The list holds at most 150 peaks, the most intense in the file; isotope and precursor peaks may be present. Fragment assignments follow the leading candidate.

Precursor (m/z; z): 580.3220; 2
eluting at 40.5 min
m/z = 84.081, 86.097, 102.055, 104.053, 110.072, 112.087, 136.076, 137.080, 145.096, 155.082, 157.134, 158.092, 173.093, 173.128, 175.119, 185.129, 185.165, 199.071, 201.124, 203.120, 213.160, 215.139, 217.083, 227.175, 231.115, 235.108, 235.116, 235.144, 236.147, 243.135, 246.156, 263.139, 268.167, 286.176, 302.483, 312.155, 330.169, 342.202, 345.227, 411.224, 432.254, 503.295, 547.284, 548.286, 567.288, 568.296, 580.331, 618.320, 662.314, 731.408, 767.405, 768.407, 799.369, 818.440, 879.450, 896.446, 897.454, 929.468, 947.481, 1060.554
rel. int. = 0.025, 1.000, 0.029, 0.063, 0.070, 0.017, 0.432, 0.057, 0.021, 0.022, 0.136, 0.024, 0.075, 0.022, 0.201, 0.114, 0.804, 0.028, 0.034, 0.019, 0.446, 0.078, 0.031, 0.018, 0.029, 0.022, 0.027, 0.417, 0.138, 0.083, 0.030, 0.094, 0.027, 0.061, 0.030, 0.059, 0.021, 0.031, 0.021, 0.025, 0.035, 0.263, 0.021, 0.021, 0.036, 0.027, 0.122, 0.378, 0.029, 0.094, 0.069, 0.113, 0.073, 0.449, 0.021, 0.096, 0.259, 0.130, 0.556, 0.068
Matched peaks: 175.12 y1, 246.16 y2, 345.23 y3, 432.25 y4, 503.30 y5, 618.32 y6, 731.41 y7, 818.44 y8, 947.48 y9, 1060.55 y10, 213.16 b2, 342.20 b3, 158.09 y1-NH3, 929.47 y9-H2O, 411.22 b4-H2O, 185.17 a2, 173.13 internal SI-CO, 199.07 internal ES-H2O, 201.12 internal SI, 215.14 internal LE-CO, 217.08 internal ES, 243.14 internal LE, 312.16 internal LES-H2O, 330.17 internal LES, 86.10 imm(L/I), 102.06 imm(E), 112.09 imm(R-NH3)
Candidate: VLESIDASVAR
Chance of being right: 99%
Close rivals: n/a
Molecular formula: C49H86N14O18 | Theoretical neutral mass: 1158.6245 Da | Precursor mass error: +4.3 ppm | Explained intensity: 64% | Bond coverage: 10 of 10 | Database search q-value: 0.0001 | Stretches of unproven order: none
Probably mixed in: LATALLSGNVHDGDTVR, charge 3, m/z 580.31; its peaks: 185.13 b2, 286.18 b3, 547.28 y5, 662.31 y6, 799.37 y7

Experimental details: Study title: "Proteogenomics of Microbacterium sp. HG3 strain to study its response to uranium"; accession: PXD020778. Sample species: Microbacterium sp. Experimental condition: strain: HG3. Digestion was done with trypsin. The experiment used Q Exactive HF as its mass spectrometer.